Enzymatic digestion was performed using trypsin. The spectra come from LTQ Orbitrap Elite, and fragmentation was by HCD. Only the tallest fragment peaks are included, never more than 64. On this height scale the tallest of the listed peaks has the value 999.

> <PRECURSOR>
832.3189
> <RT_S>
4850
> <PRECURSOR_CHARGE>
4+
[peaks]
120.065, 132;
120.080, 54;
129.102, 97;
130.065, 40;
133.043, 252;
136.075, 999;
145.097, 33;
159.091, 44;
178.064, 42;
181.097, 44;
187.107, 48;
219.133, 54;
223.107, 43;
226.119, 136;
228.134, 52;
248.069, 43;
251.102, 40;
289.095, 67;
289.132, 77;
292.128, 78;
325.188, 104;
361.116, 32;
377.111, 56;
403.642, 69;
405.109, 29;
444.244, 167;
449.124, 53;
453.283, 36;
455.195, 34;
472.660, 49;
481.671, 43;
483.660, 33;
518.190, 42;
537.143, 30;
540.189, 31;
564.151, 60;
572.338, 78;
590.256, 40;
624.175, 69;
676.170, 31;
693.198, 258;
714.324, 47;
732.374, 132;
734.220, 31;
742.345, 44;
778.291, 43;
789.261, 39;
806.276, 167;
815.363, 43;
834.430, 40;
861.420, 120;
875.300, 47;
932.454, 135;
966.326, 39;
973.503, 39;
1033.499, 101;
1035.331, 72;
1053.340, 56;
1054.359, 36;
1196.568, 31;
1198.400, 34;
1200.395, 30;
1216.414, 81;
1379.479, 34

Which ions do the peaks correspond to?
120.065 -> y1, 219.133 -> y2, 444.244 -> y4, 572.338 -> y5, 732.374 -> y6, 861.420 -> y7, 932.454 -> y8, 1033.499 -> y9, 1196.568 -> y10, 289.095 -> b2, 449.124 -> b3, 564.151 -> b4, 693.198 -> b5, 806.276 -> b6, 966.326 -> b7, 1053.340 -> b8, 1216.414 -> b9, 1379.479 -> b10, 676.170 -> b5-NH3, 789.261 -> b6-NH3, 1035.331 -> b8-H2O, 1198.400 -> b9-H2O, 133.043 -> a1, 778.291 -> a6, 223.107 -> int(SY-CO), 226.119 -> int(PQ), 228.134 -> int(QV), 248.069 -> int(C[Carbamidomethyl]S), 251.102 -> int(SY), 289.132 -> int(C[Carbamidomethyl]K), 292.128 -> int(YQ), 325.188 -> int(PQV), 361.116 -> int(AEC[Carbamidomethyl]), 377.111 -> int(C[Carbamidomethyl]TD), 405.109 -> int(C[Carbamidomethyl]DE), 453.283 -> int(KPQV), 455.195 -> int(YYQ), 518.190 -> int(C[Carbamidomethyl]DEL), 537.143 -> int(C[Carbamidomethyl]C[Carbamidomethyl]TD), 136.075 -> immonium Y

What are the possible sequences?
C[Carbamidomethyl]QC[Carbamidomethyl]DELC[Carbamidomethyl]SYYQSC[Carbamidomethyl]C[Carbamidomethyl]TDYTAEC[Carbamidomethyl]KPQVT
Match probability: 99%

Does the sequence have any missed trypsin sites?
No, none.

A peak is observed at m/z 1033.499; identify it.
Peak at m/z 1033.499, assigned y9: the last 9 residues (TAECKPQVT), charge 1+.